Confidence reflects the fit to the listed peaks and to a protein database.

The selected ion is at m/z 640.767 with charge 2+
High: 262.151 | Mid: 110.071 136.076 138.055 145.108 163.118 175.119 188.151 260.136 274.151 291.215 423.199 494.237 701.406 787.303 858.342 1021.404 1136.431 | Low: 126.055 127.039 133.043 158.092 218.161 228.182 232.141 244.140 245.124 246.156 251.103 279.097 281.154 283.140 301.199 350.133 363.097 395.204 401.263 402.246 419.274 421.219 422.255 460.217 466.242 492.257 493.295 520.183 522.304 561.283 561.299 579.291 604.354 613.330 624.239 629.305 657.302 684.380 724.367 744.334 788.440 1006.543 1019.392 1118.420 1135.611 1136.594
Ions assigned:
y1 175.119
y2 262.151
y5 624.239
y6 787.303
y7 858.342
y8 1021.404
b1 260.136
b2 423.199
b3 494.237
b4 657.302
b5 744.334
b7 1019.392
y1-NH3 158.092
y2-H2O 244.140
y2-NH3 245.124
y4-NH3 520.183
a1 232.141
a2 395.204
a3 466.242
a4 629.305
internal YS 251.103
internal SC[Carbamidomethyl]D 363.097
C(cam) immonium 133.043
Y immonium 136.076
cleaved tag 145.108
Proposed peptide: [iTRAQ4plex]-DYAYSC[Carbamidomethyl]DSR (99%)
Backbone bonds with an ion: 7 of 8
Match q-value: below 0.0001
Protein: Cytosolic 5'-nucleotidase 1B (Nt5c1b, Q91YE9)
Position in protein: 176-184
Species: Mus musculus
Neutral mass: 1279.519 Da

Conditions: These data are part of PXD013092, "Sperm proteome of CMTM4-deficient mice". This one is from Mus musculus. Conditions of this sample: material: sperm; itraq mix: Cmtm4 knockout and wild type. Proteolytic enzyme: trypsin. Data acquired on Q Exactive.